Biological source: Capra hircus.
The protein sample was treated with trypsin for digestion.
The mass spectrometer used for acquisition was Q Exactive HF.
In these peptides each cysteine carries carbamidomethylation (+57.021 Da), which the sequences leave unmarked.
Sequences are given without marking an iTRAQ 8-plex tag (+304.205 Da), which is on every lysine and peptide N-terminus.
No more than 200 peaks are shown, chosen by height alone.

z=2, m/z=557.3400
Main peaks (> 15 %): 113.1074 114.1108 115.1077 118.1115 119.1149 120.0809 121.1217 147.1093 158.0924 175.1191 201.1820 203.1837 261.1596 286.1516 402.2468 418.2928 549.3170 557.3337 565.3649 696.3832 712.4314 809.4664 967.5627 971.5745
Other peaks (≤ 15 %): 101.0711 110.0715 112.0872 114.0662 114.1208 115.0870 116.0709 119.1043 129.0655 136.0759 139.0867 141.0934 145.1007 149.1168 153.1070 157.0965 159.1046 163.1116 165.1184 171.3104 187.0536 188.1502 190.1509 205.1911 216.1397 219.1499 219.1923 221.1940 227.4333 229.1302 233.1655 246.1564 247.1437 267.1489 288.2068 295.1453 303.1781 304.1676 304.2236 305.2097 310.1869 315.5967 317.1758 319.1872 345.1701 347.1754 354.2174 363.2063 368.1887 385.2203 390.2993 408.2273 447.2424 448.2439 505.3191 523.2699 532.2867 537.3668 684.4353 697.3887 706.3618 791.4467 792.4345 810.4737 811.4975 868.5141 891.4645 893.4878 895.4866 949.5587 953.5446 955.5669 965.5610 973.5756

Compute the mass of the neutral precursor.
Mass (neutral) 1112.665 Da, computed as (m/z − 1.00728) × 2.

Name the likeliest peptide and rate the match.
#1 LFFVGAR, probability 99%

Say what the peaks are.
imm(R-NH3) at 112.0872 | reporter ion at 113.1074 | reporter ion at 114.1108 | reporter ion at 114.1208 | reporter ion at 115.1077 | reporter ion at 118.1115 | reporter ion at 119.1043 | reporter ion at 119.1149 | reporter ion at 121.1217 | y1-NH3+ at 158.0924 | y1+ at 175.1191 | y2-NH3+ at 229.1302 | y2+ at 246.1564 | y3-NH3+ at 286.1516 | y3+ at 303.1781 | int. FVG at 304.1676 | y4-NH3+ at 385.2203 | a1+ at 390.2993 | y4+ at 402.2468 | b1+ at 418.2928 | y5-NH3+ at 532.2867 | a2+ at 537.3668 | y5+ at 549.3170 | b2+ at 565.3649 | a3+ at 684.4353 | y6+ at 696.3832 | y6+ isotope at 697.3887 | b3+ at 712.4314 | b4+ at 811.4975

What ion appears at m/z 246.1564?
Ion: y2+. m/z: 246.1564. Corresponds to the last 2 residues (AR), charge 1+.

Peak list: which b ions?
b1, b2, b3 and b4.